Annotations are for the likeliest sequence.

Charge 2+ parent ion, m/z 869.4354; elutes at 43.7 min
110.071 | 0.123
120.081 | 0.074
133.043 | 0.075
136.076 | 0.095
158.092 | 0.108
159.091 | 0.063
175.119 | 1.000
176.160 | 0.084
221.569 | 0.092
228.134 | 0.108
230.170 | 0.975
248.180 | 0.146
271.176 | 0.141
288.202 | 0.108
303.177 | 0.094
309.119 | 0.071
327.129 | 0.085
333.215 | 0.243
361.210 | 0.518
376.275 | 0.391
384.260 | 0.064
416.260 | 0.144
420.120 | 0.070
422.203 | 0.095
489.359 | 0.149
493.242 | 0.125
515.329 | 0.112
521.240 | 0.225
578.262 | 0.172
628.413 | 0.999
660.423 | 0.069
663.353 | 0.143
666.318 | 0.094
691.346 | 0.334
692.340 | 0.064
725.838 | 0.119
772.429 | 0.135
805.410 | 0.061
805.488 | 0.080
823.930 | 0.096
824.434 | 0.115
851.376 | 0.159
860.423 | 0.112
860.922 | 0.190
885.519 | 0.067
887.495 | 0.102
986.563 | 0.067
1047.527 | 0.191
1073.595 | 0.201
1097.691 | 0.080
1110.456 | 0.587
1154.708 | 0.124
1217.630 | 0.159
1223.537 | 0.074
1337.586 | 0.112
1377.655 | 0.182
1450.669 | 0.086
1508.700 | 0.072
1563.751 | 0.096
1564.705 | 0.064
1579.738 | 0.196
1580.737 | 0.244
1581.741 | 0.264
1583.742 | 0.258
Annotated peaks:
imm C(cam) 133.04
y1-NH3 158.09
y1 175.12
internal-LN 228.13
cleaved tag 230.17
y2-NH3 271.18
y2 288.20
a1 333.22
b1 361.21
y3-NH3 384.26
internal-C(cam)GSD 420.12
a2 493.24
y4 515.33
b2 521.24
b3 578.26
y5 628.41
a4 663.35
b4 691.35
b5 851.38
p-H2O++ 860.42
p-NH3++ 860.92
y8 887.50
y9 1047.53
b8 1110.46
y11 1217.63
b9 1223.54
b10 1337.59
y12 1377.66
b11 1450.67
b12 1563.75
Rank 1: (tmt)-MC(cam)GIC(cam)GSDLNLLR - confident, 99%
Elemental formula: C68[13C]4H125N20[15N]O22S3
Precursor error: -0.7 ppm
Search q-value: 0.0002
Order not fixed by the main ion series: G6-D8

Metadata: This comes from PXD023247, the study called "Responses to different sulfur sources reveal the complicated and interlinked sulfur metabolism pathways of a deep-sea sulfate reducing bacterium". The sample analysed here came from Oceanidesulfovibrio marinus. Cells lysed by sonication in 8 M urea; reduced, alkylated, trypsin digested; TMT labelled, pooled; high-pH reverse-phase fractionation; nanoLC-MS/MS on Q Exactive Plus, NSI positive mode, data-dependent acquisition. The sample: run type: fraction series; strain: CS1; material: cells. The digestion used trypsin. Mass spectrometer Q Exactive Plus, fragmentation HCD.